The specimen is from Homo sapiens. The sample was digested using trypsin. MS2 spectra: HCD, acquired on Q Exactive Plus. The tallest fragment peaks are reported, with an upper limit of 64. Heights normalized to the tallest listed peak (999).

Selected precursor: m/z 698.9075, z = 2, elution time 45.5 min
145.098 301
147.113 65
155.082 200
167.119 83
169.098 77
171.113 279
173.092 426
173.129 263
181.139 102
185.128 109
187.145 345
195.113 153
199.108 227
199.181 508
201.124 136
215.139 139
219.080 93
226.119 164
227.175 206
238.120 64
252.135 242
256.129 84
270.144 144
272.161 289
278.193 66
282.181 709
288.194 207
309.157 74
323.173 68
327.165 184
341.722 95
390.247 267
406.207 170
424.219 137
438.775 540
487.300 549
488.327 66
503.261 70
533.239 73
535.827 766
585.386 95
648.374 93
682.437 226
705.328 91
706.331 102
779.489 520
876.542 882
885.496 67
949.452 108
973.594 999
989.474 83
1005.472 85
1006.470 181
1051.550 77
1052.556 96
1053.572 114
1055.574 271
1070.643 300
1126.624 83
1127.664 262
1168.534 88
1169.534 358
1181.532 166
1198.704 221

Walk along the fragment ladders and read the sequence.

The precursor m/z of 698.9075 at charge 2+ translates to a neutral mass of 1395.800 Da.

y series from the C-terminal end, starting value H2O + H+ (19.018):
y1 181.139: +162.121 = R(+6.02)
y? 488.327: +307.188 = an open gap
y? 585.386: +97.059 = P
y? 682.437: +97.051 = P
y? 779.489: +97.052 = P
y? 876.542: +97.053 = P
y? 973.594: +97.052 = P
y? 1070.643: +97.049 = P
y? 1127.664: +57.021 = G
y? 1198.704: +71.040 = A
What is left from the last y ion to MH+: 198.10 = possibly P + T

b ladder, starting at 1.007 for a proton, read from the N-terminus:
b2 199.108: +198.101 = possibly P + T
b3 270.144: +71.036 = A
b4 327.165: +57.021 = G
b5 424.219: +97.054 = P

These singly charged ions give only part of the sequence: [gap 198.101]AGPPPPPP[gap 307.188]R(+6).

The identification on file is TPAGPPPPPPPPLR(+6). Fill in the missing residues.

198.101 = TP (calculated 198.100)
307.188 = PPL (calculated 307.190)
The whole peptide comes to 1395.797 Da, against 1395.800 measured.

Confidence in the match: 99%
Matched peaks: int(GP) (155.082), int(PP-CO) (167.119), int(PA) (169.098), a(2) (171.113), y(1) (181.139), int(PP) (195.113), b(2) (199.108), int(PAG) (226.119), b(3)-H2O (252.135), b(3) (270.144), b(4)-H2O (309.157), int(PAGP) (323.173), b(4) (327.165), y(7)++ (390.247), b(5)-H2O (406.207), b(5) (424.219), y(8)++ (438.775), y(9)++ (487.300), y(4) (488.327), b(6)-H2O (503.261), y(10)++ (535.827), y(5) (585.386), y(13)++ (648.374), y(6) (682.437), y(7) (779.489), y(8) (876.542), y(9) (973.594), y(10) (1070.643), y(11) (1127.664), y(12) (1198.704)